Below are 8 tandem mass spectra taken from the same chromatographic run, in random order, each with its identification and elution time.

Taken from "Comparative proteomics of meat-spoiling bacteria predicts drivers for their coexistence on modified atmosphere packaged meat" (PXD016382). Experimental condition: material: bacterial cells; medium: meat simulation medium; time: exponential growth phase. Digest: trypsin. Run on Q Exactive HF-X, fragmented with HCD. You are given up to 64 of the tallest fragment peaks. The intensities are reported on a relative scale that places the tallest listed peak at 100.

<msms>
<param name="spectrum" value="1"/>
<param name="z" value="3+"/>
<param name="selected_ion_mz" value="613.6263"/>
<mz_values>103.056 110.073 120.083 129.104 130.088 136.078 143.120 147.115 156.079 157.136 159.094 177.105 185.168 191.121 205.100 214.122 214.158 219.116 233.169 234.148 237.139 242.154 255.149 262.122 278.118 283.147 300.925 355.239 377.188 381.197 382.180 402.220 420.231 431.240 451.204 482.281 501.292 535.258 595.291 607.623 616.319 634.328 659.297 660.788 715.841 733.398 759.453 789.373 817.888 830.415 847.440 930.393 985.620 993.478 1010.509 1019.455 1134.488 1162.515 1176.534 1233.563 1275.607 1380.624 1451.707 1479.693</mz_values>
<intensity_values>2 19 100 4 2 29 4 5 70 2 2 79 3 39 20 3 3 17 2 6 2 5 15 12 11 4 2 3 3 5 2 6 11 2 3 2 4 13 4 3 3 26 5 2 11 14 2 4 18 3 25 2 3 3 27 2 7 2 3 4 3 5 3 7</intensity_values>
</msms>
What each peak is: y1+ 156.079 | y2+ 255.149 | y3+ 402.220 | y4+ 501.292 | y5+ 616.319 | y11++ 659.297 | y12++ 715.841 | y13++ 789.373 | y14++ 817.888 | b2+ 205.100 | b3+ 262.122 | y2-H2O+ 237.139 | b12-H2O++ 660.788 | a2+ 177.105 | parent-H2O+++ 607.623 | imm(H) 110.073 | imm(F) 120.083
Peptide candidates:
#1 GFGFIEREDGDDVFVH 0.99
Elution time: 52.6 minutes

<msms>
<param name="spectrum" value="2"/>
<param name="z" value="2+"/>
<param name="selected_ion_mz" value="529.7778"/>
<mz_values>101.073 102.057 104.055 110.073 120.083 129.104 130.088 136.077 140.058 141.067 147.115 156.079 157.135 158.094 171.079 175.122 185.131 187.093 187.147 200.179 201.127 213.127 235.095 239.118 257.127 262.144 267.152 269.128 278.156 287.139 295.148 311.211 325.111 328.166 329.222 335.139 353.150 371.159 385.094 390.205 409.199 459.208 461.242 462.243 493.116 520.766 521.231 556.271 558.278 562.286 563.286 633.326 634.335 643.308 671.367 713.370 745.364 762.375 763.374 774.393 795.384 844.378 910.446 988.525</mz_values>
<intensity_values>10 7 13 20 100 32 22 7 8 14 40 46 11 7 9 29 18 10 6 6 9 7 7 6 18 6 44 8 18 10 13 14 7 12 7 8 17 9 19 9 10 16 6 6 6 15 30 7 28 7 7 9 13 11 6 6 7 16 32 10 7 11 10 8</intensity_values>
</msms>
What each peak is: y1+ 156.079 | y2+ 257.127 | y3+ 328.166 | y4+ 459.208 | y5+ 558.278 | y6+ 671.367 | b3+ 287.139 | y2-H2O+ 239.118 | b3-H2O+ 269.128 | b4-NH3+ 371.159 | b7-H2O+ 713.370 | a1+ 101.073 | a2+ 158.094 | parent-H2O++ 520.766 | imm(M) 104.055 | imm(H) 110.073
Peptide candidates:
#1 QGTTIVMATH 0.99
Elution time: 35.2 minutes

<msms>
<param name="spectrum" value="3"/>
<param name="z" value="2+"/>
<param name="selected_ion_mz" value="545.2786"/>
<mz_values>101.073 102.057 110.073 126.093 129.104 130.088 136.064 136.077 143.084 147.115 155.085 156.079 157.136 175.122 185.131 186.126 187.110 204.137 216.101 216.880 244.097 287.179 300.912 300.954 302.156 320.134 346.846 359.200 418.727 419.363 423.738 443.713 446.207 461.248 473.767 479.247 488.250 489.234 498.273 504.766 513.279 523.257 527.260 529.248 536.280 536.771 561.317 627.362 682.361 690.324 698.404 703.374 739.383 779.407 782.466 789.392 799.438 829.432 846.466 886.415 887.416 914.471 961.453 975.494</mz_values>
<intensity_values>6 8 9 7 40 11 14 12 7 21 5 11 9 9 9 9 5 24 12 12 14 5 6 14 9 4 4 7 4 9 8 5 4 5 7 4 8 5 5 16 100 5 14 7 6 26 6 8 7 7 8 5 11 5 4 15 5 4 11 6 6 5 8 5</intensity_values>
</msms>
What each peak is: y1+ 147.115 | y2+ 204.137 | y5+ 561.317 | y6++ 359.200 | y7+ 846.466 | y7++ 423.738 | y8+ 975.494 | y8++ 488.250 | b2+ 244.097 | b4+ 529.248 | b6+ 739.383 | b7+ 886.415 | b7++ 443.713 | y1-H2O+ 129.104 | y1-NH3+ 130.088 | y2-H2O+ 186.126 | y2-NH3+ 187.110 | y7-CH4SO+ 782.466 | y7-NH3+ 829.432 | y8-H2O++ 479.247 | a2+ 216.101 | parent-CH4SO++ 513.279 | parent-H2O++ 536.280 | parent-NH3++ 536.771 | imm(E) 102.057 | b7+ isotope 887.416
Peptide candidates:
#1 NEERPLM(ox)GK 0.99
Elution time: 26.2 minutes

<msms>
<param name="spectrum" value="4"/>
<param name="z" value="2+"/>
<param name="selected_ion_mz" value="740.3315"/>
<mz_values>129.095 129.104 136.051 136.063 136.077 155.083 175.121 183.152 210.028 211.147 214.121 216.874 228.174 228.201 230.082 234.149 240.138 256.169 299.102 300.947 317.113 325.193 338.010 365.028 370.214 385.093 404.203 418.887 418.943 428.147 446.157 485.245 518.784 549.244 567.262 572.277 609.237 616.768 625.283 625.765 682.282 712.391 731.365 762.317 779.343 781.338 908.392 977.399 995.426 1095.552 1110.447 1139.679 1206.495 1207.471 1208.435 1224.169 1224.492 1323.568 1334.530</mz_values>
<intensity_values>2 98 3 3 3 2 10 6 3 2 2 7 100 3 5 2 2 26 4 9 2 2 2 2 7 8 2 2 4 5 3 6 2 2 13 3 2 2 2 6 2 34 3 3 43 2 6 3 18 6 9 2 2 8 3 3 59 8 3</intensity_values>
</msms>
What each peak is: y1+ 175.121 | y4+ 567.262 | y5+ 682.282 | y6+ 779.343 | y7+ 908.392 | y8+ 995.426 | y9+ 1110.447 | y10+ 1224.492 | y11+ 1323.568 | b2+ 256.169 | b3+ 370.214 | b4+ 485.245 | b5+ 572.277 | y4-H2O+ 549.244 | y6-NH3+ 762.317 | y8-H2O+ 977.399 | y10-H2O+ 1206.495 | y10-NH3+ 1207.471 | b7-NH3+ 781.338 | a1+ 129.104 | a2+ 228.174 | VN internal 214.121 | ND internal 230.082 | NDS-H2O internal 299.102 | NDS internal 317.113 | NDSE internal 446.157 | imm(Y) 136.077
Peptide candidates:
#1 (cam)-VVNDSEPDYNDR 0.85
Elution time: 29.0 minutes

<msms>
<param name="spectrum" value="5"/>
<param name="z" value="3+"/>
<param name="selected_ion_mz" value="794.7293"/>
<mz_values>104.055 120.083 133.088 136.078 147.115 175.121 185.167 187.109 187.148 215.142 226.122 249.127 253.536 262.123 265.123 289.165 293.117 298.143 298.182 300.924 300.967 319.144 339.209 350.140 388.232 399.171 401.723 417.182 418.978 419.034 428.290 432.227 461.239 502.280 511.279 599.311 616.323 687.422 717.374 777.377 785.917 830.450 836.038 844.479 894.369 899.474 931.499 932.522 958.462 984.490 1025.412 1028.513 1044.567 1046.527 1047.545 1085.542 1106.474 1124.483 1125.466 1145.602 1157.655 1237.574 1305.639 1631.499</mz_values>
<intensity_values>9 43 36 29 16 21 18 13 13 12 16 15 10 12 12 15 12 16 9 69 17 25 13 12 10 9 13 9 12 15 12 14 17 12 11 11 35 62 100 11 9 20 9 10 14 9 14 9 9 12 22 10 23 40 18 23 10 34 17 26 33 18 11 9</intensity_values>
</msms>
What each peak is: y1+ 175.121 | y2+ 289.165 | y3+ 388.232 | y4+ 502.280 | y5+ 616.323 | y6+ 717.374 | y7+ 830.450 | y8+ 931.499 | y9+ 1046.527 | y10+ 1145.602 | b2+ 293.117 | b3+ 350.140 | b9+ 894.369 | b10+ 1025.412 | b11+ 1124.483 | b12+ 1237.574 | y9-H2O+ 1028.513 | b11-H2O+ 1106.474 | a2+ 265.123 | TL-CO internal 187.148 | TL internal 215.142 | GFG internal 262.123 | FGPN(deam) internal 417.182 | imm(M) 104.055 | imm(F) 120.083 | imm(Y) 136.078
Peptide candidates:
#1 YEGFGPN(deam)GAMVIVDTLTNNVNR 0.90
Elution time: 65.5 minutes

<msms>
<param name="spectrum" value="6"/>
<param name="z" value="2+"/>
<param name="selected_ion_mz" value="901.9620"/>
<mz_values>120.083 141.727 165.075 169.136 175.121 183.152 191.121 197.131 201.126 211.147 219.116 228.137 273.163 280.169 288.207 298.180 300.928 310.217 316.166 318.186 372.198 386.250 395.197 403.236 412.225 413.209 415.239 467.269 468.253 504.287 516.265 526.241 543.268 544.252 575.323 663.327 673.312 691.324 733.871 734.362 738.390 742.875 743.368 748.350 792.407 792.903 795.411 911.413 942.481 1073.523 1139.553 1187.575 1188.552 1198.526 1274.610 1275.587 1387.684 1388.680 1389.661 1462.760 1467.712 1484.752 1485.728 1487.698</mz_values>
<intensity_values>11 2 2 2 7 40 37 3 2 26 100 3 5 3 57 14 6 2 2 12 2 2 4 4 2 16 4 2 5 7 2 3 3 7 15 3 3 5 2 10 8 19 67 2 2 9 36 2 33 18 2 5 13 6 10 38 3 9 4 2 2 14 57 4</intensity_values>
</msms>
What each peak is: y1+ 175.121 | y2+ 288.207 | y3+ 403.236 | y4+ 504.287 | y5+ 575.323 | y6+ 738.390 | y7+ 795.411 | y8+ 942.481 | y9+ 1073.523 | y10+ 1188.552 | y11+ 1275.587 | y12+ 1388.680 | y13+ 1485.728 | y13++ 743.368 | y14++ 792.903 | b2+ 219.116 | b3+ 318.186 | b4+ 415.239 | y13-H2O+ 1467.712 | y13-H2O++ 734.362 | a2+ 191.121 | VP-CO internal 169.136 | PL-CO internal 183.152 | VP internal 197.131 | LS internal 201.126 | PL internal 211.147 | PLS-H2O internal 280.169 | PLS internal 298.180 | VPL internal 310.217 | PLSN(deam) internal 413.209 | PLSN(deam)M internal 544.252 | PLSN(deam)MF internal 691.324 | imm(F) 120.083
Peptide candidates:
#1 AFVPLSN(deam)MFGYATDLR 0.99
Elution time: 65.0 minutes

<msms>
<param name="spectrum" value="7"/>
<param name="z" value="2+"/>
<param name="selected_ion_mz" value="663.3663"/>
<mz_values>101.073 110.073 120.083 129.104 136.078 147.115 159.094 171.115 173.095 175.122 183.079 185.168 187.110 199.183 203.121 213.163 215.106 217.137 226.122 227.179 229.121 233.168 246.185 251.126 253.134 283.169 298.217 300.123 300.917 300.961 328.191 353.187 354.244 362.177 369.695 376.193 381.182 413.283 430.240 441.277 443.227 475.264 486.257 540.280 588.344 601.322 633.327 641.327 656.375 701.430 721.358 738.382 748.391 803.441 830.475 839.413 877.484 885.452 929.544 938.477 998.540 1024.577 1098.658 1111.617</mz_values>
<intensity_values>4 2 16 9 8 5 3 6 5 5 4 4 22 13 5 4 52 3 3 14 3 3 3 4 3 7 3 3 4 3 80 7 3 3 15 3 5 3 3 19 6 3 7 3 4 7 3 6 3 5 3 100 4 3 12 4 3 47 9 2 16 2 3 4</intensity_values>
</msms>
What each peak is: y2+ 253.134 | y4+ 540.280 | y5+ 641.327 | y6+ 738.382 | y6++ 369.695 | y7+ 885.452 | y7++ 443.227 | y8+ 998.540 | y9+ 1111.617 | b2+ 215.106 | b3+ 328.191 | b4+ 441.277 | b5+ 588.344 | y6-NH3+ 721.358 | a2+ 187.110 | a4+ 413.283 | VL-CO internal 185.168 | LL-CO internal 199.183 | VL internal 213.163 | LL internal 227.179 | PTMR internal 486.257 | imm(H) 110.073 | imm(F) 120.083
Peptide candidates:
#1 DVLLFPTMRPH 0.99
Elution time: 54.1 minutes

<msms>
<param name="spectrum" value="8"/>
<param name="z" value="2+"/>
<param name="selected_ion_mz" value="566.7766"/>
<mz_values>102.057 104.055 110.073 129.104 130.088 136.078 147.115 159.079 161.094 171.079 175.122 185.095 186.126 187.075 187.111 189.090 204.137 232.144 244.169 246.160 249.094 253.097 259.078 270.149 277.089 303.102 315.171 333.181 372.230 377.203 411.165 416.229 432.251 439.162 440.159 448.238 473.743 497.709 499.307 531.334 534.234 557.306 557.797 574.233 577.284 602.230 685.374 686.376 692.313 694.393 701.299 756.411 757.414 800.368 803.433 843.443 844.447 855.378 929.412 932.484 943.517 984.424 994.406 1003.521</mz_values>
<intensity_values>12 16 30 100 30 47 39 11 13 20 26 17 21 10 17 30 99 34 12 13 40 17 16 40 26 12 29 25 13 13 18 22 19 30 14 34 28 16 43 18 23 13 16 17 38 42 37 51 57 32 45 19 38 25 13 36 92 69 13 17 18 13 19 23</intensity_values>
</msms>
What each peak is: y1+ 147.115 | y2+ 204.137 | y3+ 333.181 | y4+ 432.251 | y6+ 694.393 | y7++ 416.229 | y8++ 473.743 | b2+ 187.075 | b4+ 439.162 | b5+ 602.230 | b6+ 701.299 | b7+ 800.368 | b8+ 929.412 | y1-H2O+ 129.104 | y1-NH3+ 130.088 | y2-H2O+ 186.126 | y2-NH3+ 187.111 | y3-H2O+ 315.171 | a2+ 159.079 | a4+ 411.165 | a5+ 574.233 | imm(E) 102.057 | imm(H) 110.073 | imm(Y) 136.078
Peptide candidates:
#1 ADDHYVVEGK 0.99
Elution time: 30.4 minutes